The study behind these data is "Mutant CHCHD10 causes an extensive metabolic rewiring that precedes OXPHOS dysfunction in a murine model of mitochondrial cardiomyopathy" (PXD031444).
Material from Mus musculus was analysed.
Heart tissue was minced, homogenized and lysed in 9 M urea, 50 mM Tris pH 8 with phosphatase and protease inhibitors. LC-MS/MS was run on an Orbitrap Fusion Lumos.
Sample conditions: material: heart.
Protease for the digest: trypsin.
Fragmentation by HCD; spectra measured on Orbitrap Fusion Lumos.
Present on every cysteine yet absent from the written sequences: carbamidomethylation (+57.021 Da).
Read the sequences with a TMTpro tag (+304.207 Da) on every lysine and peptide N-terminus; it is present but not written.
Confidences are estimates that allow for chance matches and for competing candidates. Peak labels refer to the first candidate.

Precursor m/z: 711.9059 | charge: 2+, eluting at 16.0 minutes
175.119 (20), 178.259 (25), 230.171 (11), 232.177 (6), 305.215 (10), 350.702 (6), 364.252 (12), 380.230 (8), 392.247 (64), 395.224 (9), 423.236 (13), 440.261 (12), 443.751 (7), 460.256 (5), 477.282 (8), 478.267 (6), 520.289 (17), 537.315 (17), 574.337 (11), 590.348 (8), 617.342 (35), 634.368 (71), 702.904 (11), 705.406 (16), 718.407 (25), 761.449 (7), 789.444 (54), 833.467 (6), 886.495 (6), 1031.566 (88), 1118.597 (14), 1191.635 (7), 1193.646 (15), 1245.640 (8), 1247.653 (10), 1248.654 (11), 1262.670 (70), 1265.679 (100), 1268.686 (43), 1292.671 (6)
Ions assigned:
y1 175.119
y4 440.261
y5 537.315
y6 634.368
y7 705.406
y8 833.467
y10 1031.566
b1 392.247
b3 590.348
b4 718.407
b5 789.444
b6 886.495
y4-NH3 423.236
y5-NH3 520.289
y6-NH3 617.342
a1 364.252
a5 761.449
precursor-H2O^2 702.904
PPPPA internal 460.256
cleaved tag 305.215
Likeliest peptide: SPTQAPPPPAR - 0.99
Formula: C57[13C]7H104N16[15N]2O18
Cleavages seen: 7 of 10
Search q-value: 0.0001
Observed mass: 1421.797 Da